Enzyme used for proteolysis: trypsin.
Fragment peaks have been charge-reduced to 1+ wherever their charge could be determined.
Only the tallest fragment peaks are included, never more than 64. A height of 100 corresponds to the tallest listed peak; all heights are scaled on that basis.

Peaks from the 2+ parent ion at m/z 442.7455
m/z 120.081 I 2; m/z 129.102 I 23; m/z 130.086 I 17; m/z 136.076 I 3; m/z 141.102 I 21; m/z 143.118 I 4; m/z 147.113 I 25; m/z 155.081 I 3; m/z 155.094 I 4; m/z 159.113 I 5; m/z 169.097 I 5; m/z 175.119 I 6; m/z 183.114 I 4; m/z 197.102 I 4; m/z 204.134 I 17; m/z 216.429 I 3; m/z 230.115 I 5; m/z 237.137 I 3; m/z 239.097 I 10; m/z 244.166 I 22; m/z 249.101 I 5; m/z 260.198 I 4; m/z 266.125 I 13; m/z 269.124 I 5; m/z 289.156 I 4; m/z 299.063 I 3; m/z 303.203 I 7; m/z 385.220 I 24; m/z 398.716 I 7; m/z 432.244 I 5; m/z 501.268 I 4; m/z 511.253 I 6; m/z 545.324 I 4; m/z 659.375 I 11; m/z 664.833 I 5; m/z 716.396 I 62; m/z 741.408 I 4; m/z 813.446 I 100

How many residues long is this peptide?
Residue count: 9.

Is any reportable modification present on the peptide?
No, there is none to report.

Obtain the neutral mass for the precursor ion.
It is 883.476 Da, since (m/z − 1.00728) × 2 gives that value.

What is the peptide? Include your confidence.
APGNIEVGK (99%)

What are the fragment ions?
y1-H2O	129.102
y1-NH3	130.086
a2	141.102
y1	147.113
int. PG	155.081
b2	169.097
y2	204.134
int. PGN	269.124
y3	303.203
y8-NH3++	398.716
y4	432.244
int. PGNIE	511.253
y5	545.324
y6	659.375
y7	716.396
y8	813.446